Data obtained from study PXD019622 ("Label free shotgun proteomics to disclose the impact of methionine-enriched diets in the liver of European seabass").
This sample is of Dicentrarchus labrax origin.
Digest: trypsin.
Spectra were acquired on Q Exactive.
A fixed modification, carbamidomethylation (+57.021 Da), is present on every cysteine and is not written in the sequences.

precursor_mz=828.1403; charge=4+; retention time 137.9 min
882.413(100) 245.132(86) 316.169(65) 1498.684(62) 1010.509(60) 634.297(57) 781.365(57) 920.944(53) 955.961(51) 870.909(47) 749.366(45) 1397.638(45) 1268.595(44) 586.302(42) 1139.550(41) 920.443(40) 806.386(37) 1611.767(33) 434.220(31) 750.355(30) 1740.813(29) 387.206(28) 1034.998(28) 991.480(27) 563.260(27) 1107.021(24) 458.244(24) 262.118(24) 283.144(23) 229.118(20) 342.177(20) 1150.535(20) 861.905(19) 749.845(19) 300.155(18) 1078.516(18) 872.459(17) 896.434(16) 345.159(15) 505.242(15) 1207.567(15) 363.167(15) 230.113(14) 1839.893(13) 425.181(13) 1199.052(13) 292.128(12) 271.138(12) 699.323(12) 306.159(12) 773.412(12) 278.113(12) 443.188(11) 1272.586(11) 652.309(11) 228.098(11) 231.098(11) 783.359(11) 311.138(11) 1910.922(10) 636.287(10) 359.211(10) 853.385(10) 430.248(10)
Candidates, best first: {"MIAAAQYFNSGSSAAVELTEEEKTFAEQMR": "firm"}
PTMs: none; Theoretical neutral mass: 3308.5329 Da; Precursor error: -0.3 ppm; Explained intensity: 91%; Cleavages seen: 27 of 29; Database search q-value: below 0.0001; Source protein: formyltetrahydrofolate dehydrogenase (aldh1l1, A0A8C4HCS5); Position in protein: 341-370; Order not shown by the fragments: M1-I2, M29-R30
Interpreted peaks: internal-VE 229.118; internal-SAA 230.113; internal-TE 231.098; b2 245.132; internal-FN 262.118; internal-AAQ 271.138; internal-YF-CO 283.144; internal-QY 292.128; internal-AVE 300.155; y2 306.159; internal-YF 311.138; b3 316.169; internal-AAAQ 342.177; a4 359.211; internal-AQY 363.167; b4 387.206; internal-YFN 425.181; a5 430.248; y3 434.220; b5 458.244; y4 563.260; b6 586.302; y5 634.297; y11++ 699.323; b7 749.366; y12++ 749.845; y6 781.365; y13++ 806.386; y14-H2O++ 861.905; y14++ 870.909; y7 882.413; b8 896.434; y15++ 920.443; y15++ iso1 920.944; y16++ 955.961; y17++ 991.480; y8 1010.509; y18++ 1034.998; y19++ 1078.516; y20++ 1107.021; y9 1139.550; y21++ 1150.535; y22-NH3++ 1199.052; y22++ 1207.567; y10 1268.595; y23-NH3++ 1272.586; y11 1397.638; y12 1498.684; y13 1611.767; y14 1740.813; y15 1839.893; y16 1910.922